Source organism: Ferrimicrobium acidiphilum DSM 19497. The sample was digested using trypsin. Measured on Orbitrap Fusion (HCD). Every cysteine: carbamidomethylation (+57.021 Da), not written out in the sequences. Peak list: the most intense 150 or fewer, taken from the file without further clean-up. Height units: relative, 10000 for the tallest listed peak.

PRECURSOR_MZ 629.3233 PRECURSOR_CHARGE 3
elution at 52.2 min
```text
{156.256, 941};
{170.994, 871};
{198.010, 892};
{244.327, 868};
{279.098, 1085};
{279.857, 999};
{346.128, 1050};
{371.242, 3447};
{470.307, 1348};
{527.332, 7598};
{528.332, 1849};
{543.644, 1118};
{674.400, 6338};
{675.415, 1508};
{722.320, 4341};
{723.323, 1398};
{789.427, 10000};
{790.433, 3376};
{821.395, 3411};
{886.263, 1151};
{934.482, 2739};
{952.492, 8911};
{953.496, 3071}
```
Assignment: FCSLVDVLYDFGVPVR, 0.99
PTMs: only the fixed ones
Monoisotopic mass: 1884.9444 Da
Explained intensity: 86%
Cleavages seen: 8 of 15
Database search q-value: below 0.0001
Protein: AFG1-like ATPase (FEAC_00760, A0A0D8FYH3)
Position in protein: 297-312
Annotated peaks:
YD internal	279.098
y3	371.242
y4	470.307
y5	527.332
y5 iso1	528.332
y6	674.400
b6	722.320
b6 iso1	723.323
y7	789.427
y7 iso1	790.433
b7	821.395
b8	934.482
y8	952.492
y8 iso1	953.496